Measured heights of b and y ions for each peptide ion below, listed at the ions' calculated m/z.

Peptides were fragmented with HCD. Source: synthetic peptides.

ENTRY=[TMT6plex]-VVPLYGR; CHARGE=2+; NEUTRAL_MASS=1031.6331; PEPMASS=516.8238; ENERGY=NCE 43
Mass	Int.	label
175.119	410	y1
232.140	100	y2
329.239	769	b1
395.204	100	y3
428.307	999	b2
508.288	20	y4
525.360	100	b3
605.341	440	y5
638.444	370	b4
704.409	260	y6
801.507	40	b5

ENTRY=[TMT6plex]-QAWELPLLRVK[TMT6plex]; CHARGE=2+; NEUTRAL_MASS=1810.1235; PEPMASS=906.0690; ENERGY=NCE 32
Mass	Int.	label
358.229	769	b1
376.276	260	y1
429.266	609	b2
475.344	90	y2
477.837	40	y6^2+
534.379	160	y7^2+
598.900	20	y8^2+
615.345	340	b3
631.445	120	y3
668.901	260	b9^2+
691.940	30	y9^2+
718.435	130	b10^2+
727.458	260	y10^2+
744.388	769	b4
744.529	50	y4
857.472	679	b5
954.666	999	y6
1067.750	609	y7
1180.693	70	b8
1196.793	420	y8
1336.794	60	b9
1382.872	529	y9
1435.862	90	b10
1453.909	599	y10

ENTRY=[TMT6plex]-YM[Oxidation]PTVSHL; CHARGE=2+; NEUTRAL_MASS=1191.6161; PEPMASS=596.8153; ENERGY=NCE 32
Mass	Int.	label
132.102	30	y1
269.161	999	y2
356.193	589	y3
393.234	150	b1
455.261	90	y4
531.268	390	b7^2+
540.269	889	b2
556.309	120	y5
653.362	130	y6
738.369	260	b4
837.438	609	b5
924.470	909	b6
1061.529	40	b7